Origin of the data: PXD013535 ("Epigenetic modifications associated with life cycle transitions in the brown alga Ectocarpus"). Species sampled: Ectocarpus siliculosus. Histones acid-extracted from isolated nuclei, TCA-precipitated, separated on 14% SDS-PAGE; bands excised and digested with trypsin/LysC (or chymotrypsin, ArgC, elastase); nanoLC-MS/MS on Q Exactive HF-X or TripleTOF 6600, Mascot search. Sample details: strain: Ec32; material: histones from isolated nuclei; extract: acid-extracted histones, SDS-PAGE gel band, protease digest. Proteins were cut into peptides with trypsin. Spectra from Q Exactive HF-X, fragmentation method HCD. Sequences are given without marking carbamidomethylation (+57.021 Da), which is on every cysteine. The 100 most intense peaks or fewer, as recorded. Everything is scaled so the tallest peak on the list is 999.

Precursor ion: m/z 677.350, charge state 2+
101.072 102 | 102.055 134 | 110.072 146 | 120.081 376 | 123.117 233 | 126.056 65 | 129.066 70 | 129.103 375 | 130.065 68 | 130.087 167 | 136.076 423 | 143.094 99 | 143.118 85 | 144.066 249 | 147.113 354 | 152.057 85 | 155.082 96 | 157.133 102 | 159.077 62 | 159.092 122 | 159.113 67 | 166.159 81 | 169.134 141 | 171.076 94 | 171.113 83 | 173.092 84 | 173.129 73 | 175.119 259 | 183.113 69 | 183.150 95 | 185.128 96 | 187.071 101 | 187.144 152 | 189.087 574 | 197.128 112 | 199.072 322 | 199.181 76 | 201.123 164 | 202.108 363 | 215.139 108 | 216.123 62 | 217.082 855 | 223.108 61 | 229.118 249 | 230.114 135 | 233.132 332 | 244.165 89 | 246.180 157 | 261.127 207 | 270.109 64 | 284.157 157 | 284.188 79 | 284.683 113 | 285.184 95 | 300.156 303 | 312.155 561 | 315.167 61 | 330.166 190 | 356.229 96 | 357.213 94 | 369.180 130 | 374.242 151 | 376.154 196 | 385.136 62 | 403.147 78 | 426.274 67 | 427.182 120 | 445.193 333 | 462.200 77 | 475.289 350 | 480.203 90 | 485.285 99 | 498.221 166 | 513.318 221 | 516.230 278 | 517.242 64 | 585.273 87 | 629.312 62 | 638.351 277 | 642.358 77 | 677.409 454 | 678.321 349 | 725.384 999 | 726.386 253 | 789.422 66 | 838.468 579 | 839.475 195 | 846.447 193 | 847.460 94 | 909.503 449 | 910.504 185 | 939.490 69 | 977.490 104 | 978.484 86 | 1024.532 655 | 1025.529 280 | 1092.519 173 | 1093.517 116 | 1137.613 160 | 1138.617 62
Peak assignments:
y1 +K 147.113
y2 +V 246.180
y3 +Q 374.242
y4 +T 475.289
y5 +Y 638.351
y6 +S 725.384
y7 +L 838.468
y8 +A 909.503
y9 +D 1024.532
y10 +L 1137.613
b2 +DT 217.082
b3 +L 330.166
b4 +D 445.193
b5 +A 516.230
b6 +L 629.312
y1-H2O 129.103
y1-NH3 130.087
y3-H2O 356.229
y3-NH3 357.213
b2-H2O 199.072
b3-H2O 312.155
b4-H2O 427.182
b5-H2O 498.221
a2 189.087
internal AL-CO 157.133
internal DA-CO 159.077
internal LS-CO 173.129
internal LS-H2O 183.113
internal AL 185.128
internal DA 187.071
internal TL-CO 187.144
internal TL-H2O 197.128
internal LS 201.123
internal TL 215.139
internal LD 229.118
internal TQ 230.114
internal LDA 300.156
Q immonium 101.072
Y immonium 136.076
y6 isotope 726.386
y7 isotope 839.475
y8 isotope 910.504
y9 isotope 1025.529
y10 isotope 1138.617
Interpretation: DTLDALSYTQVK
Assignment confidence: very strong, 99%
Modifications: none
Chemical formula: C59H96N14O22
Monoisotopic mass: 1352.6824 Da
Matched intensity: 61%
Protein match: Manganese stabilising protein (PsbO, D8LG03)
Species: Ectocarpus siliculosus
Order not fixed by the main ion series: D1-T2